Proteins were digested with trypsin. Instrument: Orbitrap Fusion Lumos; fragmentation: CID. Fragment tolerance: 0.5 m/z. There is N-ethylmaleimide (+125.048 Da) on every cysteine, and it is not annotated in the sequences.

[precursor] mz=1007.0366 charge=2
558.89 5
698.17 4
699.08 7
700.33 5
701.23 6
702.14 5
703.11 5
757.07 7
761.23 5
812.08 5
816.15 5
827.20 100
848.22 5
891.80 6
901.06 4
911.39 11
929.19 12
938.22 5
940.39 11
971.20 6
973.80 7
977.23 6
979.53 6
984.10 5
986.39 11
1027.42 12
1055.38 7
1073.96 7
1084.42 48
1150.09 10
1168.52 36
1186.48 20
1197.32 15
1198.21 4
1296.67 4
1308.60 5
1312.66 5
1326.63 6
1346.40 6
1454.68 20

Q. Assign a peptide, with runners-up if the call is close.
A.
1. MVSLQGAEIGSIPLNEVAGK, 99%

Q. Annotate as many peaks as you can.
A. 816.15 (b8), 827.20 (y8), 891.80 (y18++), 911.39 (b9-H2O), 929.19 (b9), 940.39 (y9), 986.39 (b10), 1027.42 (y10), 1055.38 (b11-H2O), 1084.42 (y11), 1168.52 (b12-H2O), 1186.48 (b12), 1308.60 (y13-H2O), 1326.63 (y13), 1454.68 (y15)

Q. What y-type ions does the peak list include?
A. y8, y9, y10, y11, y13, y15 and y18.

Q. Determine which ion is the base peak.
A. Assignment for m/z 827.20: y8, i.e. the last 8 residues (PLNEVAGK), charge 1+.